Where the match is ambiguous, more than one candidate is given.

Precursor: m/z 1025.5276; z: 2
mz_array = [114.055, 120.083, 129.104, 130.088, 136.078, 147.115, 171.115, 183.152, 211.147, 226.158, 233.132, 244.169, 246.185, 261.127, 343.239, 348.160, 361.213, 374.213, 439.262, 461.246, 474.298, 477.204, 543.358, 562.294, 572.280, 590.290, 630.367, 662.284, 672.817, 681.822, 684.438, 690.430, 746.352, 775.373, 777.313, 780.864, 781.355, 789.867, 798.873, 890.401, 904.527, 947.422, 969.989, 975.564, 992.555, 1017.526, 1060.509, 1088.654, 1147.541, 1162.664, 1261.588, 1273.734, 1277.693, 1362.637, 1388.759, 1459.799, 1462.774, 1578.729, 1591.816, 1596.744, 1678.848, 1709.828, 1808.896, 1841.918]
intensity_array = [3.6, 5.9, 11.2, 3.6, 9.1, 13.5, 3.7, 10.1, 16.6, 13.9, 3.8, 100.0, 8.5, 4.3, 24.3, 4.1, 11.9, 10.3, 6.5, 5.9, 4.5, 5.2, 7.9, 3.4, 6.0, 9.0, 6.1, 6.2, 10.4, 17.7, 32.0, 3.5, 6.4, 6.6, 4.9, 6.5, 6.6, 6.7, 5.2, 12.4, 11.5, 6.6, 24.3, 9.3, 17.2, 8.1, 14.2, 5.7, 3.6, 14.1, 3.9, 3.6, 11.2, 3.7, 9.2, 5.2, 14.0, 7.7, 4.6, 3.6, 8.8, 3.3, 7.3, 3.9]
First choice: GLADSM[Oxidation]AN[Deamidated]GQLAGYPLIDVK
Probability correct: 99%
Modifications: oxidation on M6 and deamidation on N8; Chemical formula: C89H144N22O31S; Precursor mass error: +15.5 ppm; Share of listed intensity explained: 28%; Backbone bonds with an ion: 13 of 19; Protein: Elongation factor G (fusA, A0A1D2JVD7); Residues: 542-561
Interpreted peaks:
147.12 → y1+
246.19 → y2+
361.21 → y3+
474.30 → y4+
684.44 → y6+
904.53 → y8+
975.56 → y9+
1088.65 → y10+
1273.73 → y12+
1388.76 → y13+
1459.80 → y14+
1808.90 → y17+
171.12 → b2+
662.28 → b7+
777.31 → b8+
129.10 → y1-H2O+
130.09 → y1-NH3+
374.21 → int(YPL)
439.26 → int(PLID)
136.08 → imm Y

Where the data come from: Recorded for this sample: material: bacterial cells; medium: meat simulation medium; time: exponential growth phase. The protease used was trypsin. Instrument = Q Exactive HF-X; fragmentation = HCD.